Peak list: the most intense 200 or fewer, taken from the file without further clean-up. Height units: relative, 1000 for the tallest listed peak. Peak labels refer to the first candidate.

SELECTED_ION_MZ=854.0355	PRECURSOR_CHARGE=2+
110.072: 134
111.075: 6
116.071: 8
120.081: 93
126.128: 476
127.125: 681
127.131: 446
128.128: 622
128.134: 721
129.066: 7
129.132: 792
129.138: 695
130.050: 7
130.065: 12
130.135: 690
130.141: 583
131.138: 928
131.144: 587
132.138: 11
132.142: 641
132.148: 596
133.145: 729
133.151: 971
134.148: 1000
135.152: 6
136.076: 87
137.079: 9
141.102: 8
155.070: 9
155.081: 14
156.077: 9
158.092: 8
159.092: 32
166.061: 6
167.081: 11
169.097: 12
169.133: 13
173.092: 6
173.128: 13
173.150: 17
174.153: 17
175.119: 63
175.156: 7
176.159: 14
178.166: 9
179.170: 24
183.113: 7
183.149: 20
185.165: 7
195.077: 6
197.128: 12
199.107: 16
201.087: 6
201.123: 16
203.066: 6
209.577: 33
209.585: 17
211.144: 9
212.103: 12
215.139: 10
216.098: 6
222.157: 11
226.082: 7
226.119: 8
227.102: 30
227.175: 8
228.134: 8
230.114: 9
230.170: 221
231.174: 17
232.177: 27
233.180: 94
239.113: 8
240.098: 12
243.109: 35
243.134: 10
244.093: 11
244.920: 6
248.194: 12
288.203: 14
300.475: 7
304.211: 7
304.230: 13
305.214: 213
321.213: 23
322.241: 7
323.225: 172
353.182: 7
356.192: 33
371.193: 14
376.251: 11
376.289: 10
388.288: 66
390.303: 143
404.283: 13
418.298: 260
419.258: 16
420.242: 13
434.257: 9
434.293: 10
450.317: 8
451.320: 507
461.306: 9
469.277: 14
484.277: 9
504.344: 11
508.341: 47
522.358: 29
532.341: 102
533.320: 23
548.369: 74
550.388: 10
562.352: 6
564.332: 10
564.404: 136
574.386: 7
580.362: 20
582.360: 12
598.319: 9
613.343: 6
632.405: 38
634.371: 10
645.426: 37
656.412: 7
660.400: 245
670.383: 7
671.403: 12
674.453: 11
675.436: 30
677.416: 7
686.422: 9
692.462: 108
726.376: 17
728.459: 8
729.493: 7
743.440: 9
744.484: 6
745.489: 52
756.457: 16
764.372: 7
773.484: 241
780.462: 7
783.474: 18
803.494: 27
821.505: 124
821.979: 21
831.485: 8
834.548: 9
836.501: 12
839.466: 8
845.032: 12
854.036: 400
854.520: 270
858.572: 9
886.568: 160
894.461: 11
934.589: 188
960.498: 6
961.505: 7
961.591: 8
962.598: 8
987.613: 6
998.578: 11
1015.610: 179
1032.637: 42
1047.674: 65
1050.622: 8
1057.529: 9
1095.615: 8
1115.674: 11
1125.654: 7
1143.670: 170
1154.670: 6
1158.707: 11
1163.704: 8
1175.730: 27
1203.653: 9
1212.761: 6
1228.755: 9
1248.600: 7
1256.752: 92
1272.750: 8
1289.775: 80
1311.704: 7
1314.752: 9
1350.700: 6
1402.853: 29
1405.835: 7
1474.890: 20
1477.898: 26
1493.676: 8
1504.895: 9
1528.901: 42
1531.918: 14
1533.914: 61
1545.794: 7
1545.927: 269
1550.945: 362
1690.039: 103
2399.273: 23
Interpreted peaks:
134.148 reporter
133.151 reporter
131.138 reporter
129.132 reporter
133.145 reporter
128.134 reporter
129.138 reporter
130.135 reporter
127.125 reporter
132.142 reporter
128.128 reporter
132.148 reporter
131.144 reporter
130.141 reporter
451.320 y1
126.128 reporter
127.131 reporter
854.036 parent(2+)
418.298 b1
660.400 b3
773.484 b4
305.214 intact tag
934.589 y5
1015.610 b6
1143.670 b7
886.568 b5
390.303 a1
564.404 y2
821.505 y4
692.462 y3
532.341 b2
1256.752 b8
1289.775 y8
1047.674 y6
745.489 a4
632.405 a3
243.109 internal-NQ
356.192 internal-NQI
675.436 y3-NH3
1175.730 y7
803.494 y4-H2O
756.457 b4-NH3
469.277 internal-NQIL
371.193 internal-LEQ
845.032 parent-H2O(2+)
1158.707 y7-NH3
674.453 y3-H2O
1115.674 a7
504.344 a2
132.138 reporter
998.578 b6-NH3
243.134 internal-LE
434.293 y1-NH3
215.139 internal-LE-CO
1228.755 a8
484.277 internal-QILE
858.572 a5
1272.750 y8-NH3
227.175 internal-IL
353.182 internal-LEQ-H2O
1125.654 b7-H2O
987.613 a6
135.152 reporter
ID: [TMTpro]-INQILEQIK[TMTpro]
ID confidence: 99%
PTMs: a TMTpro tag on the N-terminus and a TMTpro tag on K9 | Elemental formula: C65[13C]14H137N15[15N]4O21 | Error: -1.3 ppm | Explained intensity: 81% | Cleavages seen: 8 of 8 | Protein: Apolipoprotein B-100 (APOB, A0A9F3QUS3) | Location: 2285-2293 | Species: Python bivittatus | Residues the ladder does not order: none

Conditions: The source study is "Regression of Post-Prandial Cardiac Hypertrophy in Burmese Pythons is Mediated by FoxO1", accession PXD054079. The analysed material came from Python bivittatus. The sample: material: heart ventricle tissue; mixed: pooled feeding timepoints (TMT multiplex). Protein cleavage by trypsin. Instrument | Q Exactive HF-X. Where isotope peaks gave a fragment's charge, it was converted to its singly charged m/z.